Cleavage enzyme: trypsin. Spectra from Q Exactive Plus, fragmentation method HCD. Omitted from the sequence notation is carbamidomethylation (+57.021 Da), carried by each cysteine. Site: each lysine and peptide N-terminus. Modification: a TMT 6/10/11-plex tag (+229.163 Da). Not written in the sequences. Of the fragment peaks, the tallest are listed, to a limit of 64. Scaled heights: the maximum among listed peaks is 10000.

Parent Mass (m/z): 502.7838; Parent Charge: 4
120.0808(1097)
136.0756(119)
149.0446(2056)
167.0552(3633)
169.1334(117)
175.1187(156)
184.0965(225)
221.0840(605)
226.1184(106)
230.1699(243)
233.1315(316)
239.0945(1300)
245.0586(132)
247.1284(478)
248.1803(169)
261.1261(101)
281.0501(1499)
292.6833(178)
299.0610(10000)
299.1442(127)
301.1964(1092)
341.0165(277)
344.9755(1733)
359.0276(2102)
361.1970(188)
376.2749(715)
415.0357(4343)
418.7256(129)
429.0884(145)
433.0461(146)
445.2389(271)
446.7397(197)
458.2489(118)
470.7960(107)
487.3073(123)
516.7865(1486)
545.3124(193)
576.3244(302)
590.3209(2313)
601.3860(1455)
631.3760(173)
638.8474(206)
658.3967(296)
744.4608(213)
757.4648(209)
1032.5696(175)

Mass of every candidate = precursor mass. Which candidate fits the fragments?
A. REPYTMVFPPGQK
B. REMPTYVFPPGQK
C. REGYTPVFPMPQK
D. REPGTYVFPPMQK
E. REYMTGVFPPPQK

C, namely REGYTPVFPMPQK. b and y ions with a match: 2 for A, 2 for B, 8 for C, 5 for D and 3 for E.

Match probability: 0.99
Labelled peaks: y1 +K 376.27, y3 +PQ 601.39, y3 2+ 301.20, b5 2+ 418.73, b7 +PV 1032.57, b7 2+ 516.79, b8 2+ +F 590.32, b9 2+ +P 638.85, y2-NH3 487.31, y3-NH3 2+ 292.68, b6-H2O 2+ 458.25, imm(F) 120.08, imm(Y) 136.08, tag ion 230.17